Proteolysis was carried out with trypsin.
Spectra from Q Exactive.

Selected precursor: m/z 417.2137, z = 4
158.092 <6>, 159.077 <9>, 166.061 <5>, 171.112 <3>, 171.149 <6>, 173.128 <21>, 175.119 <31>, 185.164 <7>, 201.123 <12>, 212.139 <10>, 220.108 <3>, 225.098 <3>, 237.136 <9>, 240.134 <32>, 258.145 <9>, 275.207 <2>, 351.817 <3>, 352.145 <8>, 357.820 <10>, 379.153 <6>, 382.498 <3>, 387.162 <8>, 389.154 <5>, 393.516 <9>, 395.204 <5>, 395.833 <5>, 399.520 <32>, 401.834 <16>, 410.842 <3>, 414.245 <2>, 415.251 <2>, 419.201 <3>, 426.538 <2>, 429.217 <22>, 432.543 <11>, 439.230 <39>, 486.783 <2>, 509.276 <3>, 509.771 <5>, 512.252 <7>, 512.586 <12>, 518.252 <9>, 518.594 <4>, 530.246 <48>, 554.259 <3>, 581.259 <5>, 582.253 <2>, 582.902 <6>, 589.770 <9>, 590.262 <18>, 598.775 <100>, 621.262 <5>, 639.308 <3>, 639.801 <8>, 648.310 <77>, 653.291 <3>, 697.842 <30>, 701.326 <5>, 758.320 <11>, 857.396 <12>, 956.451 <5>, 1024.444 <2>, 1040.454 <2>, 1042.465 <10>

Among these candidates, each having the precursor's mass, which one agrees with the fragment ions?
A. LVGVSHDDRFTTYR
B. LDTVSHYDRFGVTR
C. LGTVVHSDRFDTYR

C = LGTVVHSDRFDTYR.

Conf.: 99%
Ion assignments: {"158.09": "y1-NH3+", "159.08": "int. GT", "171.11": "b2+", "173.13": "int. TV-CO", "175.12": "y1+", "201.12": "int. TV", "225.10": "int. HS", "237.14": "int. VH", "240.13": "int. GTV-H2O", "258.15": "int. GTV", "399.52": "y9+++", "419.20": "int. DRF", "429.22": "y6++", "432.54": "y10+++", "439.23": "y3+", "518.25": "y13+++", "530.25": "y8++", "554.26": "y4+", "589.77": "y9-H2O++", "590.26": "y9-NH3++", "598.78": "y9++", "639.31": "y10-H2O++", "639.80": "y10-NH3++", "648.31": "y10++", "697.84": "y11++", "701.33": "y5+", "1042.47": "y8-NH3+"}